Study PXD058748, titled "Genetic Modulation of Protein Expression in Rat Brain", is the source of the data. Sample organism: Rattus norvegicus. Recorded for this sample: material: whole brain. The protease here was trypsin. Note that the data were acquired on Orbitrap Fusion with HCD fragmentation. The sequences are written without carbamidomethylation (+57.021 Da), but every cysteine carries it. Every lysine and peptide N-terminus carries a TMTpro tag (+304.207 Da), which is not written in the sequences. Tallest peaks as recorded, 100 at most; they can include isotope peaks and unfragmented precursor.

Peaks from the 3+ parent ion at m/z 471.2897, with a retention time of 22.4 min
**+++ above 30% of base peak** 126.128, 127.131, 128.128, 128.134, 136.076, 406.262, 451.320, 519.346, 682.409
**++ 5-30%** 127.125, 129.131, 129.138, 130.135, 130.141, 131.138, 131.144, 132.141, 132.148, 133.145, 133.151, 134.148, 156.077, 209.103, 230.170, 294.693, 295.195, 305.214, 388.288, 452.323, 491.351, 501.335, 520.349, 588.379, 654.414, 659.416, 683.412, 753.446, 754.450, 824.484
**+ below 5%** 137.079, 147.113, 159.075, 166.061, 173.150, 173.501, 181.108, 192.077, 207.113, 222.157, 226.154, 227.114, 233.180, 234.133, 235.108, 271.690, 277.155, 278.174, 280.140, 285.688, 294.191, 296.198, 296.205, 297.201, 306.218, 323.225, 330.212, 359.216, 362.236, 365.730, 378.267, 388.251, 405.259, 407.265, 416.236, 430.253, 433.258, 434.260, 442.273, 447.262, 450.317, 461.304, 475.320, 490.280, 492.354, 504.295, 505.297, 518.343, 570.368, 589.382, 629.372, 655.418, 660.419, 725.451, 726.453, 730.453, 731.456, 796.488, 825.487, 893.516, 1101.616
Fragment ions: y1 +K 451.320 | y2 +H 588.379 | y2++ 294.693 | y3 +A 659.416 | y3++ 330.212 | y4 +A 730.453 | y4++ 365.730 | y5 +Y 893.516 | y5++ 447.262 | b1 +T 406.262 | b2 +I 519.346 | b3 +Y 682.409 | b4 +A 753.446 | b5 +A 824.484 | y2-H2O 570.368 | b2-H2O 501.335 | a1 378.267 | a2 491.351 | a3 654.414 | a4 725.451 | a5 796.488 | int(AH-CO) 181.108 | int(YA-CO) 207.113 | int(AH) 209.103 | int(YA) 235.108 | int(IY) 277.155 | int(AAH) 280.140 | Y immonium 136.076 | tag ion 305.214 | tag reporter 126.128 | tag reporter 127.125 | tag reporter 127.131 | tag reporter 128.128 | tag reporter 128.134 | tag reporter 129.131 | tag reporter 129.138 | tag reporter 130.135 | tag reporter 130.141 | tag reporter 131.138 | tag reporter 131.144 | tag reporter 132.141 | tag reporter 132.148 | tag reporter 133.145 | tag reporter 133.151 | tag reporter 134.148 | Y immonium M+1 137.079 | y2++ M+1 295.195 | tag ion M+1 306.218 | b1 M+1 407.265 | y1 M+1 452.323 | a2 M+1 492.354 | b2 M+1 520.349 | y2 M+1 589.382 | a3 M+1 655.418 | y3 M+1 660.419 | b3 M+1 683.412 | a4 M+1 726.453 | y4 M+1 731.456 | b4 M+1 754.450 | b5 M+1 825.487
Call: TIYAAHK
Estimated probability: 99%
Alternatives: none
Formula: C53[13C]14H108N12[15N]4O16 | Error: -0.5 ppm | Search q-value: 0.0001 | From protein: Synaptojanin-1 (Synj1, Q62910) | Protein positions: 191-197 | Protein's organism: Rattus norvegicus | Measured neutral mass: 1410.847 Da | Order taken from the database: none